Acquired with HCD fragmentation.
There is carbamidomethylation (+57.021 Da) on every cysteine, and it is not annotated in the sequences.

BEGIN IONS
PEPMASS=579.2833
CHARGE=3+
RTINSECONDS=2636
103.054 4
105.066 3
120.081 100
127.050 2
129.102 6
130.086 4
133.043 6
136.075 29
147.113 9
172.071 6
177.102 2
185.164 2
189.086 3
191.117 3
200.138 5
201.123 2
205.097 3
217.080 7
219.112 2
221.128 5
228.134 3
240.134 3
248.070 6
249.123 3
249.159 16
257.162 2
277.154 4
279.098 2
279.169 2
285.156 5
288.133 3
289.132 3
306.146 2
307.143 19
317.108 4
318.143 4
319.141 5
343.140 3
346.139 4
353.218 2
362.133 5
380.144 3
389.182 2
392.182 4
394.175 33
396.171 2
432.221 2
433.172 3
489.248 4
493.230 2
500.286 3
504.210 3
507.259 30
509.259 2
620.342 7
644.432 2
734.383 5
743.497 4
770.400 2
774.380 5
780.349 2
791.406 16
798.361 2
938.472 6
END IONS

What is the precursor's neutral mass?
1734.828 Da, found by subtracting 1.00728 from the m/z and multiplying the difference by 3.

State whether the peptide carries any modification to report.
None.

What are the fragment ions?
120.081 (immonium F) | 394.175 (y3) | 507.259 (y4) | 136.075 (immonium Y) | 307.143 (y2) | 249.159 (a2) | 791.406 (y7) | 147.113 (y1) | 620.342 (y5) | 217.080 (internal DT) | 129.102 (y1-H2O) | 133.043 (immonium C(cam)) | 938.472 (y8) | 248.070 (internal SC) | 172.071 (internal GN) | 285.156 (internal GNI) | 319.141 (internal FGN) | 774.380 (y7-NH3) | 221.128 (internal TF-CO) | 362.133 (internal YDT-H2O) | 200.138 (internal NI-CO) | 734.383 (y6) | 489.248 (y4-H2O) | 130.086 (y1-NH3) | 277.154 (b2) | 392.182 (b3) | 380.144 (internal YDT) | 288.133 (internal FSA-H2O) | 228.134 (internal NI) | 205.097 (internal FG) | 249.123 (internal TF) | 289.132 (y2-H2O) | 189.086 (internal DT-CO) | 191.117 (internal AF-CO) | 279.098 (internal YD) | 493.230 (b4) | 432.221 (internal FGNI) | 219.112 (internal AF) | 177.102 (internal FG-CO) | 780.349 (b7-H2O) | 798.361 (b7) | 306.146 (internal FSA) | 201.123 (internal LS)

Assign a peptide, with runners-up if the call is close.
LYDTFSAFGNILSCK (99%)

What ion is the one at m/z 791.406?
The m/z 791.406 peak is y7, meaning the last 7 residues (GNILSCK), charge 1+.

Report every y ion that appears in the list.
y1, y2, y3, y4, y5, y6, y7 and y8.

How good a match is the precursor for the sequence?
Error -0.4 ppm vs. calculated m/z 579.2835.

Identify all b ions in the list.
b2, b3, b4 and b7.